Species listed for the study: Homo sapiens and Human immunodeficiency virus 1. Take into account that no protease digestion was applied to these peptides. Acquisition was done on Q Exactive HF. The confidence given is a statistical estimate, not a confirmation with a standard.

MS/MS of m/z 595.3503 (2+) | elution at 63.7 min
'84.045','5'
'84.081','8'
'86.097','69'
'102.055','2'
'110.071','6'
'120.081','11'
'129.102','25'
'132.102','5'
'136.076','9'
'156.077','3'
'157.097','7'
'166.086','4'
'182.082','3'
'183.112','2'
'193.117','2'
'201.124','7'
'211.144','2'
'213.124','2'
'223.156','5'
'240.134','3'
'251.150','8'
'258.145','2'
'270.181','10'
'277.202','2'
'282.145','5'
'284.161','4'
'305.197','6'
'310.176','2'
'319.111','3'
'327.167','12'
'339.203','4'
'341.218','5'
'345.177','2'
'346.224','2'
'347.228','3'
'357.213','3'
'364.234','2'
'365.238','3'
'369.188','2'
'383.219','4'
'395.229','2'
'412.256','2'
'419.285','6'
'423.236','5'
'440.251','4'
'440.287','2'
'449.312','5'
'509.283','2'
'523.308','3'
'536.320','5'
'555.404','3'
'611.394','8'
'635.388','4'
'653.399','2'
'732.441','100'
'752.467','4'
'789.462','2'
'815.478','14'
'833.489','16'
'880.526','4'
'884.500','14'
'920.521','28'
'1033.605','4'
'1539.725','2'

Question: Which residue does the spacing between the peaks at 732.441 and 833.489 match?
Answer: The observed gap, 101.048, agrees with the residue mass of threonine (T), 101.048.

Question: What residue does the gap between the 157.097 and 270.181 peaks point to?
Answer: Measured gap 113.084 versus residue mass 113.084: a match to leucine or isoleucine (L/I).

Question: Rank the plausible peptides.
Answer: GVISTPVIRTF (0.99)

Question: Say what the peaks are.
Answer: y6 (732.441); Imm-L/I (86.097); y8 (920.521); a2 (129.102); y7 (833.489); y7-H2O (815.478); Imm-F (120.081); b3 (270.181); internal-IS (201.124); b2 (157.097); y4 (536.320); y3 (423.236); b5-H2O (440.251); y9 (1033.605); b4-H2O (339.203); y1 (166.086); y5 (635.388); b4 (357.213); internal-IS-H2O (183.112)

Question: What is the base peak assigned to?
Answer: Ion y6 is the peak at m/z 732.441: the last 6 residues (PVIRTF), charge 1+.

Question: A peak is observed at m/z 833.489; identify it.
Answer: m/z 833.489 is due to y7, that is, the last 7 residues (TPVIRTF), charge 1+.

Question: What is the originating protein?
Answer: Constitutive coactivator of PPAR-gamma-like protein 1 (FAM120A, Q9NZB2, Homo sapiens), residues 987 to 997.